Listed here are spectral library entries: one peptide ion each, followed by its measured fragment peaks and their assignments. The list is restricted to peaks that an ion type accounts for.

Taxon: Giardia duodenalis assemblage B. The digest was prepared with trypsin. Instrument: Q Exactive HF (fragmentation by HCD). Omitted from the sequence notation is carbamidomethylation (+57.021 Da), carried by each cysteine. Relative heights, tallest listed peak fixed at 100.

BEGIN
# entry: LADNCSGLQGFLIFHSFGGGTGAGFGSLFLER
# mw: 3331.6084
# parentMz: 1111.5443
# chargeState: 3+
MZ	intensity	ion
230.078	16	int DN
275.080	15	int NC
285.133	18	int FH
300.156	27	b3
301.114	12	int ADN
304.161	14	y2
318.181	16	int GFL
390.108	15	int DNC
414.198	37	b4
417.245	17	y3
557.201	13	b5-NH3
564.316	21	y4
574.227	23	b5
701.255	15	b7-NH3
764.430	10	y6
814.335	12	b8-NH3
821.453	42	y7
831.367	12	b8
898.939	37	y18 2+
963.969	11	y19-NH3 2+
968.524	18	y8
972.474	33	y19 2+
1025.541	62	y9
1029.015	19	y20 2+
1029.517	27	y20 2+ isotope
1085.557	21	y21 2+
1086.055	30	y21 2+ isotope
1096.579	19	y10
1153.597	50	y11
1179.094	14	y23-NH3 2+
1187.612	66	y23 2+
1242.626	12	y24-H2O 2+
1243.123	47	y24-NH3 2+
1251.637	22	y24 2+
1254.641	20	y12
1308.172	13	y25 2+
1308.674	25	y25 2+ isotope
1311.666	25	y13
1328.166	12	y26-NH3 2+
1336.673	35	y26 2+
1337.173	79	y26 2+ isotope
1368.692	32	y14
1371.675	20	b13-H2O
1380.190	42	y27 2+
1380.690	100	y27 2+ isotope
1425.709	75	y15
1460.204	15	y28 2+
1460.702	38	y28 2+ isotope
1572.775	48	y16
1659.810	77	y17
1796.878	39	y18
1943.944	34	y19
END
Certainty: 99%

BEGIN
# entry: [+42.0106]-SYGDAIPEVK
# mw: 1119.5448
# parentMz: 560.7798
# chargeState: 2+
MZ	intensity	ion
84.045	4	imm. E-H2O
84.082	11	imm. K-NH3
86.097	26	imm. L/I
88.040	4	imm. D
102.055	5	a1
129.102	15	y1-H2O
130.086	4	y1-NH3
136.076	100	imm. Y
147.113	9	y1
193.097	3	int YG-CO
221.092	5	int YG
227.102	12	int PE
228.171	3	y2-H2O
244.094	4	int GDA
246.181	20	y2
275.102	12	b2-H2O
293.114	5	b2
326.170	11	int PEV
336.118	21	int YGD
350.136	2	b3
407.155	6	int YGDA
447.150	3	b4-H2O
465.161	6	b4
472.277	56	y4
536.198	3	b5
585.358	6	y5
656.399	6	y6
771.423	5	y7
828.447	11	y8
END
Certainty: 99%

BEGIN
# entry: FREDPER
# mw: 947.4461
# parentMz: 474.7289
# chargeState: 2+
MZ	intensity	ion
70.066	38	imm. P
84.045	13	imm. E-H2O
102.056	21	imm. E
112.086	9	imm. R-NH3
120.081	42	imm. F
158.092	7	y1-NH3
175.119	64	y1
287.148	9	b2-NH3
401.215	100	y3
548.247	92	b4
774.337	9	b6
END
Certainty: 95%

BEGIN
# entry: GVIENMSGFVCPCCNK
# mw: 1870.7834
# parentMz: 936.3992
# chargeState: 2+
MZ	intensity	ion
129.102	14	a2
133.044	3	imm. C(cam)
147.113	6	y1
157.097	5	b2
215.139	6	int IE-CO
226.082	4	int EN-H2O
243.134	14	int IE
244.093	7	int EN
246.091	5	int NM
258.091	5	int CP
261.155	5	y2
270.181	15	b3
357.177	10	int IEN
399.226	4	b4
418.122	7	int CPC
421.187	14	y3
496.240	9	b5-NH3
532.165	3	int PCCN
581.216	9	y4
627.278	7	b6-NH3
644.309	9	b6
661.243	9	y5-NH3
678.269	100	y5
821.273	12	y6-NH3
838.298	46	y6
1017.460	3	b10-NH3
1084.430	9	y8
1141.453	35	y9
1228.490	51	y10
1359.535	16	y11
1456.544	3	y12-NH3
1585.595	3	y13-NH3
END
Certainty: 99%

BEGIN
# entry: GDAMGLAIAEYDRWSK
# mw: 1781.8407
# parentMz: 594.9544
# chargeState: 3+
MZ	intensity	ion
129.102	35	y1-H2O
130.086	14	y1-NH3
136.075	21	imm. Y
143.118	23	int GL-CO
145.061	16	a2
147.113	20	y1
157.134	29	int LA-CO
159.092	8	imm. W
171.113	30	int GL
173.056	35	b2
175.090	19	int AM-CO
185.129	20	int LA
189.069	11	int MG
203.085	10	int AM
216.100	19	a3
216.133	7	y2-H2O
226.082	10	b3-H2O
234.145	11	y2
242.150	58	int GLA
244.093	76	b3
260.107	12	int AMG
302.153	15	int MGL
373.189	15	int AMGL
420.225	7	y3
527.749	17	y8 2+
576.325	19	y4
584.293	26	y9 2+
619.809	26	y10 2+
691.352	12	y5
704.865	56	y12 2+
805.901	9	y14 2+
854.416	33	y6
983.459	43	y7
1036.480	7	y8-H2O
1037.473	8	y8-NH3
1054.495	100	y8
1167.572	25	y9
1238.610	20	y10
END
Certainty: 99%